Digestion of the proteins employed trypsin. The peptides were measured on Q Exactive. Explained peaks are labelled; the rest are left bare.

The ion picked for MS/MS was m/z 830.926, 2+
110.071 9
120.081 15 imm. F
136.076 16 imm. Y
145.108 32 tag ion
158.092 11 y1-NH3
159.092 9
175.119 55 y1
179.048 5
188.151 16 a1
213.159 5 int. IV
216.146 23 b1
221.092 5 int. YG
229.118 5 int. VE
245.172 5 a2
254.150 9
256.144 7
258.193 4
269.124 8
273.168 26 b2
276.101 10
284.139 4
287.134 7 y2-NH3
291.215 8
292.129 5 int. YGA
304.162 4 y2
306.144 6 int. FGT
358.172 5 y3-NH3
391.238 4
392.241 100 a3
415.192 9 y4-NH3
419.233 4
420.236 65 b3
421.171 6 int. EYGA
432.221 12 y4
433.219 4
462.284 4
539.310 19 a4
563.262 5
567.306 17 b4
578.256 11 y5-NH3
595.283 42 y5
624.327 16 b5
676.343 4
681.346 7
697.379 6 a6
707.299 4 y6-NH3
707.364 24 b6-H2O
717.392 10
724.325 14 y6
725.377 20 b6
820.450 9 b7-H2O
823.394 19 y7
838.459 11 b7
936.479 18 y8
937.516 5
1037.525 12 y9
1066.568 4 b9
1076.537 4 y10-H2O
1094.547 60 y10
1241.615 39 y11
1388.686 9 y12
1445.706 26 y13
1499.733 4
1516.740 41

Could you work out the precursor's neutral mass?
Mass (neutral) 1659.837 Da, computed as (m/z − 1.00728) × 2.

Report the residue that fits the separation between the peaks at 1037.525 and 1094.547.
With a residue mass of 57.021, glycine (G) matches the gap of 57.022.

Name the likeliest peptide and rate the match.
* [+144.1021]-AGFFGTIVEYGAER, near certain